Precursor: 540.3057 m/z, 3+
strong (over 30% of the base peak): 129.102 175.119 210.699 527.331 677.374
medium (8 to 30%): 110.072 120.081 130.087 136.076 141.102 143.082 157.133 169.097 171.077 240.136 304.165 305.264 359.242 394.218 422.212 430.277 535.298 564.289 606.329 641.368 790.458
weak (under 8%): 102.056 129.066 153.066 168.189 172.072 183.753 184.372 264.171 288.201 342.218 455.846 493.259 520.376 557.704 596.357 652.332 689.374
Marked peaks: 175.119: y1 +R; 288.201: y2 +L; 359.242: y3 +A; 430.277: y4 +A; 527.331: y5 +P; 264.171: y5++; 641.368: y6 +N; 422.212: b4; 535.298: b5 +L; 606.329: b6 +A; 677.374: b7 +A; 790.458: b8 +L; 342.218: y3-NH3; 394.218: a4; 141.102: int PA-CO; 143.082: int AA; 169.097: int PA; 172.072: int GN; 240.136: int PAA; 110.072: imm(H)
Assignment: IGNHLAALSTNPAALR (0.99)
Mods: none
Matched intensity: 59%
Bonds covered: 11 of 15
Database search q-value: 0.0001
From protein: Uncharacterized protein (H16_B0592, Q0K3N5)
Location: 71-86
Protein's organism: Cupriavidus necator

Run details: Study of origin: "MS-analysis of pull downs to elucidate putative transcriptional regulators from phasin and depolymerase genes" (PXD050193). The biological material was derived from Cupriavidus necator H16. Sample details: strain: Re2058/pCB113 (derived from H16); material: promoter pull-down eluate from crude protein extract; medium: mineral salts medium with canola oil and urea; treatment: promoter DNA pull-down. The digestion used trypsin. Data were collected on Q Exactive HF. Peaks come from MaxQuant's processed lists, in which most multiply charged fragments are given as 1+.